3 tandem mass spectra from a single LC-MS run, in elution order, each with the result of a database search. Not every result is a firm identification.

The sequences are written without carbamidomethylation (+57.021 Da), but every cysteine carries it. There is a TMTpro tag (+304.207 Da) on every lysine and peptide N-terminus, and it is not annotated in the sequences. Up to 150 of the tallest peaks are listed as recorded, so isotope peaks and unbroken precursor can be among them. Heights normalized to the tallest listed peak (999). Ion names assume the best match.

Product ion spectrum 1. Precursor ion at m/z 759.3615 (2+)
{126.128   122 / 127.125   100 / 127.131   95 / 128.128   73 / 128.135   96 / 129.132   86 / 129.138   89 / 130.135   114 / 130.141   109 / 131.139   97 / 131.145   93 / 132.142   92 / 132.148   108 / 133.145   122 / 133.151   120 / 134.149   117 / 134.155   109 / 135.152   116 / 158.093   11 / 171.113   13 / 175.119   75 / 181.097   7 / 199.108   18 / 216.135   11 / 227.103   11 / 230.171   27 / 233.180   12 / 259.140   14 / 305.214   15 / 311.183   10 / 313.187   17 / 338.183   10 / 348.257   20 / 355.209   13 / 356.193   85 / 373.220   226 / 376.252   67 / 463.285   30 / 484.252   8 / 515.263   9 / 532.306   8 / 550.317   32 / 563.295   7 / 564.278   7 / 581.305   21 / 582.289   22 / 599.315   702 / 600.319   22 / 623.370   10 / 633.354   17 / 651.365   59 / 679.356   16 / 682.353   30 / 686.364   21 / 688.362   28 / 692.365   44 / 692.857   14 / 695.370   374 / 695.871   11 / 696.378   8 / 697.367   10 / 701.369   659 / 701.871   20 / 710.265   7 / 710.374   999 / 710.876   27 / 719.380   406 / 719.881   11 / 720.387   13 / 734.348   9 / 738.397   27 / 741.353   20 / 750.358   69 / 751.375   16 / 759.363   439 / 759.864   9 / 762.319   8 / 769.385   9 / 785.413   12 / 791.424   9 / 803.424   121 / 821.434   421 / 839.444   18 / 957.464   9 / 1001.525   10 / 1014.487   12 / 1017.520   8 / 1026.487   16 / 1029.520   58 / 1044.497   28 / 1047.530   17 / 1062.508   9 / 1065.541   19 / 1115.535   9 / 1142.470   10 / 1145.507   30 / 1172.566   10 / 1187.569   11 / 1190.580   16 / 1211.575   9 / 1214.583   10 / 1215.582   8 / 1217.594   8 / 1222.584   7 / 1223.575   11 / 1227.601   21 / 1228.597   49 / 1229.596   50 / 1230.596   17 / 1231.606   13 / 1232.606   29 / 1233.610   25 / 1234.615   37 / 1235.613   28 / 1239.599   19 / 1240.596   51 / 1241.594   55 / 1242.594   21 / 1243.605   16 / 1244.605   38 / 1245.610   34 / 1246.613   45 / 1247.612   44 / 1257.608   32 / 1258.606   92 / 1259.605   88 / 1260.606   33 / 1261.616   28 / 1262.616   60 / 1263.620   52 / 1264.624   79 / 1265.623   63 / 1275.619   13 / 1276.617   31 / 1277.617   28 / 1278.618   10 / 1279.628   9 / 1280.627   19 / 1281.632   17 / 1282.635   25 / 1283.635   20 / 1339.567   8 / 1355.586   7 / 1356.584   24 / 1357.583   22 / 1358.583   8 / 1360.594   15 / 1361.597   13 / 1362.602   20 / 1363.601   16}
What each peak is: y1 at 175.119 | y3 at 373.220 | y5 at 599.315 | y10 at 1142.470 | b1 at 376.252 | b2 at 463.285 | b3 at 550.317 | b4 at 651.365 | b5 at 738.397 | b8 at 1145.507 | y1-NH3 at 158.093 | y2-NH3 at 259.140 | y3-H2O at 355.209 | y3-NH3 at 356.193 | y4-H2O at 484.252 | y5-H2O at 581.305 | y5-NH3 at 582.289 | y6-H3PO4 at 682.353 | y6-H2O at 762.319 | y7-H3PO4 at 769.385 | y9-H3PO4 at 957.464 | y10-H3PO4 at 1044.497 | b3-H2O at 532.306 | b4-H2O at 633.354 | b6-H3PO4 at 821.434 | b8-H3PO4 at 1047.530 | a1 at 348.257 | a4 at 623.370 | precursor-H3PO4++ at 710.374 | precursor-H2O++ at 750.358 | precursor++ at 759.363 | int. PT-CO at 171.113 | int. PT-H2O at 181.097 | int. PT at 199.108 | int. PE at 227.103 | tag ion at 305.214 | reporter ion at 126.128 | reporter ion at 127.125 | reporter ion at 127.131 | reporter ion at 128.128 | reporter ion at 128.135 | reporter ion at 129.132 | reporter ion at 129.138 | reporter ion at 130.135 | reporter ion at 130.141 | reporter ion at 131.139 | reporter ion at 131.145 | reporter ion at 132.142 | reporter ion at 132.148 | reporter ion at 133.145 | reporter ion at 133.151 | reporter ion at 134.149 | reporter ion at 134.155 | reporter ion at 135.152 | y5 13C at 600.319 | precursor-H3PO4++ 13C at 710.876 | precursor++ 13C at 759.864
Ranking:
  ASSTST[Phospho]PEPTR	0.98

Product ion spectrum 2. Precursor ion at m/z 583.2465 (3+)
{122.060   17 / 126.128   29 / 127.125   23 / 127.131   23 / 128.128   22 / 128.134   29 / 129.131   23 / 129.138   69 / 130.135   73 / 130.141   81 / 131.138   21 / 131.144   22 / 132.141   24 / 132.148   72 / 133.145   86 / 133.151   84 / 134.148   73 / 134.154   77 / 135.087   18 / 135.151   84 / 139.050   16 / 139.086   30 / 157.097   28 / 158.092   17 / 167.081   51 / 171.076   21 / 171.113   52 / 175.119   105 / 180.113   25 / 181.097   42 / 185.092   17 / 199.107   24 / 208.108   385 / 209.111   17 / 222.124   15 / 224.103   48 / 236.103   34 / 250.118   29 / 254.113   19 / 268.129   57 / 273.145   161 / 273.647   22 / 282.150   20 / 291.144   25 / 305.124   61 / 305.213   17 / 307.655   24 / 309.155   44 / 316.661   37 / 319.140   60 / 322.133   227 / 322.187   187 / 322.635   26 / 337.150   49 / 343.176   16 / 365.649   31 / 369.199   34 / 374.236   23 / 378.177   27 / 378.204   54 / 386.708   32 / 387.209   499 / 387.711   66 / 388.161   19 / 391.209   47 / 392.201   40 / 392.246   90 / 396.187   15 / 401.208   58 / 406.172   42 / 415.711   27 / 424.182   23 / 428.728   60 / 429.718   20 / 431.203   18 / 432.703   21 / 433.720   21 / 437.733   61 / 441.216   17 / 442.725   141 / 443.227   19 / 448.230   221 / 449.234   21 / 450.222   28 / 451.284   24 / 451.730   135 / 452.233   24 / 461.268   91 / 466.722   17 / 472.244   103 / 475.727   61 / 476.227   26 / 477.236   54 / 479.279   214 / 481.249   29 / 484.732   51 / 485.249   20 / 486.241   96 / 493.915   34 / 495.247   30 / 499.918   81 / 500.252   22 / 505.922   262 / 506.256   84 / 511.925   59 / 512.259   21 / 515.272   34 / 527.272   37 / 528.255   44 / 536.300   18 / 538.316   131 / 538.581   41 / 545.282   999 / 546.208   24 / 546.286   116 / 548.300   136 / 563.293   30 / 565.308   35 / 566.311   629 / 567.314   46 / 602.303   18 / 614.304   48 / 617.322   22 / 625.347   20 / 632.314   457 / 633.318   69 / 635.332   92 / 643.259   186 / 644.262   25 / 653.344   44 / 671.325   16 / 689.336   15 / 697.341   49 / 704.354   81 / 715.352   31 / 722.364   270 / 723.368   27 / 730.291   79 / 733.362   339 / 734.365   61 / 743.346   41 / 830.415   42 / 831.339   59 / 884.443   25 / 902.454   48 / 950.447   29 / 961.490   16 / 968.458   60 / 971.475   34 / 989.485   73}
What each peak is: y1 at 175.119 | y2 at 322.187 | y4 at 546.208 | y5 at 643.259 | y5++ at 322.133 | y6 at 730.291 | y6++ at 365.649 | y7 at 831.339 | b1 at 392.246 | b2 at 479.279 | b3 at 566.311 | b4 at 653.344 | y1-NH3 at 158.092 | y3-H3PO4 at 391.209 | y4-H3PO4 at 448.230 | y5-H3PO4 at 545.282 | y5-H3PO4++ at 273.145 | y6-H3PO4 at 632.314 | y6-H3PO4++ at 316.661 | y7-H3PO4 at 733.362 | y8-H3PO4 at 830.415 | y8-H3PO4++ at 415.711 | b2-H2O at 461.268 | b3-H2O at 548.300 | b4-H2O at 635.332 | b5-H3PO4 at 722.364 | a2 at 451.284 | a3 at 538.316 | a4 at 625.347 | int. SP-CO at 157.097 | int. SP-H2O at 167.081 | int. PT-CO at 171.113 | int. PT-H2O at 181.097 | int. SP at 185.092 | int. PT at 199.107 | tag ion at 305.213 | reporter ion at 126.128 | reporter ion at 127.125 | reporter ion at 127.131 | reporter ion at 128.128 | reporter ion at 128.134 | reporter ion at 129.131 | reporter ion at 129.138 | reporter ion at 130.135 | reporter ion at 130.141 | reporter ion at 131.138 | reporter ion at 131.144 | reporter ion at 132.141 | reporter ion at 132.148 | reporter ion at 133.145 | reporter ion at 133.151 | reporter ion at 134.148 | reporter ion at 134.154 | reporter ion at 135.151 | y5-H3PO4++ 13C at 273.647 | y5++ 13C at 322.635 | y4-H3PO4 13C at 449.234 | y5-H3PO4 13C at 546.286 | b3 13C at 567.314 | y6-H3PO4 13C at 633.318 | y5 13C at 644.262 | b5-H3PO4 13C at 723.368 | y7-H3PO4 13C at 734.365
Ranking:
  SSSSS[Phospho]PTSPGS[Phospho]FR	0.98

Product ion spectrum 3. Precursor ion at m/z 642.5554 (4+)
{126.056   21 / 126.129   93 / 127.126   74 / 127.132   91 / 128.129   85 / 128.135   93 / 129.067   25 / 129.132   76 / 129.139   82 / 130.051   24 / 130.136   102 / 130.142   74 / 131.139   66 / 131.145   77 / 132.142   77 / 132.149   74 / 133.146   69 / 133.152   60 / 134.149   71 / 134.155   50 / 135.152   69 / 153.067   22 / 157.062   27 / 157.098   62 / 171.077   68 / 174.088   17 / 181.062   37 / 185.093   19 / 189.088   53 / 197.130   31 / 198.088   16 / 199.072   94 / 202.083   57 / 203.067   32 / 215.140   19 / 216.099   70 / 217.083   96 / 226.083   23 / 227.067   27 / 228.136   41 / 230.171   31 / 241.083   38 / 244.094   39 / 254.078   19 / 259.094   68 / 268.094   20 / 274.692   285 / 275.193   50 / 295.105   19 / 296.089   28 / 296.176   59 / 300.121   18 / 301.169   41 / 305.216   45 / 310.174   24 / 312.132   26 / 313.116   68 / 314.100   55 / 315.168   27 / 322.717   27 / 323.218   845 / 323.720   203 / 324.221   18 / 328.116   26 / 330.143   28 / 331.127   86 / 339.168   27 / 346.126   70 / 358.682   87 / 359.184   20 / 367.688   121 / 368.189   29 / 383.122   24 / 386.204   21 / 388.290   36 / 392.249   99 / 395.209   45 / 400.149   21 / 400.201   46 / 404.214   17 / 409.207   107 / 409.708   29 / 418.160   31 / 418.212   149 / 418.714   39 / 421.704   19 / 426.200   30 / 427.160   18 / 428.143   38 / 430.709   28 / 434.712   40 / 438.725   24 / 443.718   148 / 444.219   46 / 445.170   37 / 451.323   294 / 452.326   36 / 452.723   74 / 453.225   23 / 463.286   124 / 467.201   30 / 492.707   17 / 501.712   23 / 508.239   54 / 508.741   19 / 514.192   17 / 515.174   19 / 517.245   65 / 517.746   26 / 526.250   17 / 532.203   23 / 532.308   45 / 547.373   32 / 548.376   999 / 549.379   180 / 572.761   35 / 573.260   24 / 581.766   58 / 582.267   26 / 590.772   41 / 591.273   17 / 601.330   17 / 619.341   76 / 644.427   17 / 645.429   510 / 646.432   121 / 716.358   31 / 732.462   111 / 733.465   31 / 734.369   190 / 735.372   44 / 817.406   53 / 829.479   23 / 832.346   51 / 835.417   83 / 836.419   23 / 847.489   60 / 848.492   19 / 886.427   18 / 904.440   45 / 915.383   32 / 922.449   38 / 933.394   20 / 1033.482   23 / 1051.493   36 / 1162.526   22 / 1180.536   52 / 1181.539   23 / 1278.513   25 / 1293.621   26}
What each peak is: y1 at 451.323 | y2 at 548.376 | y2++ at 274.692 | y3 at 645.429 | y3++ at 323.218 | y4 at 732.462 | y5 at 847.489 | b1 at 392.249 | b2 at 463.286 | b5 at 832.346 | b6 at 933.394 | b9 at 1278.513 | y5-H2O at 829.479 | b3-H3PO4 at 532.308 | b4-H3PO4 at 619.341 | b5-H3PO4 at 734.369 | b6-H3PO4 at 835.417 | b6-H2O at 915.383 | b7-H3PO4 at 922.449 | b8-H3PO4 at 1051.493 | b9-H3PO4 at 1180.536 | b10-H3PO4 at 1293.621 | int. SP-CO at 157.098 | int. TS-H2O at 171.077 | int. NS-CO at 174.088 | int. SP at 185.093 | int. TS at 189.088 | int. SQ-H2O at 198.088 | int. DT-H2O at 199.072 | int. NS at 202.083 | int. SD at 203.067 | int. SQ at 216.099 | int. DT at 217.083 | int. LN at 228.136 | int. EE-H2O at 241.083 | int. QD at 244.094 | int. EE at 259.094 | int. DSP at 300.121 | int. NSQ-H2O at 312.132 | int. SQD-H2O at 313.116 | int. LNS at 315.168 | int. SEE-H2O at 328.116 | int. NSQ at 330.143 | int. SQD at 331.127 | int. SEE at 346.126 | int. SQDS at 418.160 | int. NSQD at 445.170 | tag ion at 305.216 | reporter ion at 126.129 | reporter ion at 127.126 | reporter ion at 127.132 | reporter ion at 128.129 | reporter ion at 128.135 | reporter ion at 129.132 | reporter ion at 129.139 | reporter ion at 130.136 | reporter ion at 130.142 | reporter ion at 131.139 | reporter ion at 131.145 | reporter ion at 132.142 | reporter ion at 132.149 | reporter ion at 133.146 | reporter ion at 133.152 | reporter ion at 134.149 | reporter ion at 134.155 | reporter ion at 135.152 | y2++ 13C at 275.193 | y3++ 13C at 323.720 | y3++ 13C2 at 324.221 | y1 13C at 452.326 | y2 13C at 549.379 | y3 13C at 646.432 | y4 13C at 733.465 | b5-H3PO4 13C at 735.372 | b6-H3PO4 13C at 836.419 | y5 13C at 848.492 | b9-H3PO4 13C at 1181.539
Ranking:
  SAS[Phospho]SDTSEELNSQDSPPK	0.80
  SASS[Phospho]DTSEELNSQDSPPK	0.20

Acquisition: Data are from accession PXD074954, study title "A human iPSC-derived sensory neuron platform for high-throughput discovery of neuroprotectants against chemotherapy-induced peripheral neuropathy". Sample from Homo sapiens. Experimental condition: run type: fraction series; extract: Fe-NTA phosphopeptide enrichment; fraction: 7. Enzymatic digestion was performed using trypsin. Fragmentation: HCD; instrument: Orbitrap Ascend.